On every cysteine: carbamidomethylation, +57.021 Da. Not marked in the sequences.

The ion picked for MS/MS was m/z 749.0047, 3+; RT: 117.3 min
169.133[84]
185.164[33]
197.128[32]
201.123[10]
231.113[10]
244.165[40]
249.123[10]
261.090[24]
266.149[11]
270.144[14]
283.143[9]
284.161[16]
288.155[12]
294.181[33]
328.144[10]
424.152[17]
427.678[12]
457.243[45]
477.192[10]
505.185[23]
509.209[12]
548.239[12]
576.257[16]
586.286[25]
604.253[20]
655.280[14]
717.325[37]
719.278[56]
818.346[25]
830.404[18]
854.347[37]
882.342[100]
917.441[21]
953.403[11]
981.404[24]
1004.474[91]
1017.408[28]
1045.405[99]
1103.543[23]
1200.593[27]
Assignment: M(ox)GYHVDYYPVSSLMEYFK
Chance of being right: 0.99
Mods: oxidation on M1
Calculated monoisotopic mass: 2243.9908 Da
Precursor mass error: +0.7 ppm
Matched intensity: 86%
Bonds covered: 13 of 17
Measured neutral mass: 2243.992 Da
Explained peaks: internal PV-CO (169.133), internal PV (197.128), internal SL (201.123), internal ME (261.090), internal PVS-H2O (266.149), internal SSL-H2O (270.144), internal PVS (284.161), internal SSL (288.155), y2 (294.181), internal MEY (424.152), y3 (457.243), a4 (477.192), b4 (505.185), a5 (576.257), y4 (586.286), b5 (604.253), b6-CH4SO (655.280), y5 (717.325), b6 (719.278), b7-CH4SO (818.346), y6 (830.404), a7 (854.347), b7 (882.342), y7 (917.441), b8-CH4SO (981.404), y8 (1004.474), a8 (1017.408), b8 (1045.405), y9 (1103.543), y10 (1200.593)

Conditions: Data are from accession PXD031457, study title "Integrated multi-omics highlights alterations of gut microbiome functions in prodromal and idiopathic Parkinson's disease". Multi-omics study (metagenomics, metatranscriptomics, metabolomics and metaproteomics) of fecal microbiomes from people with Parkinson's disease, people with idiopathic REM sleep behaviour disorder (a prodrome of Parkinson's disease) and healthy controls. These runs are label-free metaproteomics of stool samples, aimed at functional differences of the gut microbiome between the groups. Protease: trypsin. The measurements were made on Q Exactive HF.